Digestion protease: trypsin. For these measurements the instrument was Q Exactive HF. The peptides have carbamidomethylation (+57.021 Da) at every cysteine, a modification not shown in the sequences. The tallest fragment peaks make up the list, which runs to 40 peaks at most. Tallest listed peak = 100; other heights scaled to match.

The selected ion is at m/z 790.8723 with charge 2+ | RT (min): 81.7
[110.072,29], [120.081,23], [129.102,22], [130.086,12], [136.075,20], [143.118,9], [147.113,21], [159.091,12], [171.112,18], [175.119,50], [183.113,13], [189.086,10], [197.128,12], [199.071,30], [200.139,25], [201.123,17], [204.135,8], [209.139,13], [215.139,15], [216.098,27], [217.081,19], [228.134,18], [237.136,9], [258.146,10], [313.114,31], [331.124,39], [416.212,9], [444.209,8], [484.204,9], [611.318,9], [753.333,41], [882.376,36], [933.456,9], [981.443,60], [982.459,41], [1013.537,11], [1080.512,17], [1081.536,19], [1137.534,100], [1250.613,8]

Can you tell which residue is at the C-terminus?
Arginine, written R.

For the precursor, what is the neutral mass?
1579.730 Da = 2 × (m/z − 1.00728).

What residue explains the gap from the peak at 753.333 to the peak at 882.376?
Difference 129.043, in line with glutamate (E) (residue mass 129.043).

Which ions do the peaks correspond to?
  120.081 immonium F
  143.118 internal IG-CO
  171.112 internal IG
  175.119 y1
  189.086 a2
  199.071 b2-H2O
  200.139 internal NI-CO
  216.098 internal TN
  217.081 b2
  228.134 internal NI
  313.114 b3-H2O
  331.124 b3
  416.212 a4
  444.209 b4
  484.204 b5-NH3
  753.333 y6
  882.376 y7
  981.443 y8
  1080.512 y9
  1137.534 y10
  1250.613 y11

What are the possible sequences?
{"DTNIGVVEGMQFDR": "very strong"}

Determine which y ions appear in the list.
y1, y6, y7, y8, y9, y10 and y11.

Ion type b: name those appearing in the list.
b2, b3 and b4.